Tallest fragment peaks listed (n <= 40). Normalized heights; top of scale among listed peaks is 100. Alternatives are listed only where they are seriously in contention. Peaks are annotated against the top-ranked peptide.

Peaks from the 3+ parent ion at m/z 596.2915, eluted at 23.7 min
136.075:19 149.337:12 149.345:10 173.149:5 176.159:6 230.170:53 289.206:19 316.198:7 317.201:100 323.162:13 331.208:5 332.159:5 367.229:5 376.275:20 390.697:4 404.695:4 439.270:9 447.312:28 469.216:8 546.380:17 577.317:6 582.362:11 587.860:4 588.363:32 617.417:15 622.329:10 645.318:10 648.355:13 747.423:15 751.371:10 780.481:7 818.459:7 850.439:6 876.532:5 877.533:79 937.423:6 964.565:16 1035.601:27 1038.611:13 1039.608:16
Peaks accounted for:
331.21: y(3) +VGR
622.33: y(5) +YQ
751.37: y(6) +E
850.44: y(7) +V
367.23: b(1) +(+229.16)-H
645.32: b(3) +YD
323.16: b(3)(2+)
404.70: b(4)(2+) +Y
937.42: b(5) +E
469.22: b(5)(2+)
136.08: immonium Y
230.17: tag ion
Match: (+229.16)-HYDYEVEYQVGR
Match probability: 0.90
Chemical formula: C78[13C]4H116N19[15N]O25; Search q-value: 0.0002; Protein match: Type II secretion system F family protein (DQK91_13420, A0A6P1ZG46); Location: 357-368; Observed mass: 1785.853 Da; Order taken from the database: Y2-D3, Y8-Q9, V10-R12

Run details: Organism of origin: Oceanidesulfovibrio marinus. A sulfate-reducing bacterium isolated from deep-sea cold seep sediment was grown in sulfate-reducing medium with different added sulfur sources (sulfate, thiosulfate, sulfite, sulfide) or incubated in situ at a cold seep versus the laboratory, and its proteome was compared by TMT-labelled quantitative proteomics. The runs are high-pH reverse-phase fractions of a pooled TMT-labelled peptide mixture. Sample details: run type: fraction series; strain: CS1; material: cells. Digestion protease: trypsin. Precursors were fragmented using HCD; instrument: Q Exactive Plus.